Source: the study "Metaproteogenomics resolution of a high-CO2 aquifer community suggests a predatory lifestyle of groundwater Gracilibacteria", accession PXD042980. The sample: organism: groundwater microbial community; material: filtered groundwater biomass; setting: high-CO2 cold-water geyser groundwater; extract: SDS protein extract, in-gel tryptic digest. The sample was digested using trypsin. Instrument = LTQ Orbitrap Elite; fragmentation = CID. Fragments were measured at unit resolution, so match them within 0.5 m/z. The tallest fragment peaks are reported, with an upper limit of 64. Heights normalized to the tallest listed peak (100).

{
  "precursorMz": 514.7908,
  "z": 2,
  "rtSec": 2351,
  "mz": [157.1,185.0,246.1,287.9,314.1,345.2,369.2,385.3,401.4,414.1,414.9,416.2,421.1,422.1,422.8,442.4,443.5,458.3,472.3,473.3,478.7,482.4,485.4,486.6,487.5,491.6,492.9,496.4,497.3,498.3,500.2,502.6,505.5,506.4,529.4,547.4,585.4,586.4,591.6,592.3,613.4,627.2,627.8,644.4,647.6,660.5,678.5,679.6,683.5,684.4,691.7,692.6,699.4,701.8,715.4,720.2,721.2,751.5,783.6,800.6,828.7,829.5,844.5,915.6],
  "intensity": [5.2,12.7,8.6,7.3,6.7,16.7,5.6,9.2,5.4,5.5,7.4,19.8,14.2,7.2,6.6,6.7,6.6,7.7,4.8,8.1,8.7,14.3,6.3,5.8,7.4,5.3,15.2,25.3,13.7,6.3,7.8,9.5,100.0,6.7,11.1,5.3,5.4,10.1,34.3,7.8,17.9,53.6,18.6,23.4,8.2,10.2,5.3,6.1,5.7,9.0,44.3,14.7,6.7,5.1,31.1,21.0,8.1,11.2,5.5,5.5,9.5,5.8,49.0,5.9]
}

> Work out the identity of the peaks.
185.0 is b2; 246.1 is y2; 314.1 is b3; 345.2 is y3; 385.3 is b4; 416.2 is y4; 422.8 is y8²⁺; 458.3 is y9²⁺; 500.2 is b5; 505.5 is precursor-H2O²⁺; 529.4 is y5; 613.4 is b6; 644.4 is y6; 684.4 is b7; 715.4 is y7; 844.5 is y8; 915.6 is y9

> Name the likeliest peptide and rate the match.
1. LAEADLAVAR [near certain]

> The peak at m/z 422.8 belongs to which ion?
m/z 422.8 is labelled y8²⁺, which refers to the last 8 residues (EADLAVAR), charge 2+.

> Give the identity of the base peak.
The ion at m/z 505.5 is precursor-H2O²⁺, corresponding to the whole peptide after loss of water.

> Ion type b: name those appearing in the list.
b2, b3, b4, b5, b6 and b7.

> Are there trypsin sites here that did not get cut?
No missed cleavages.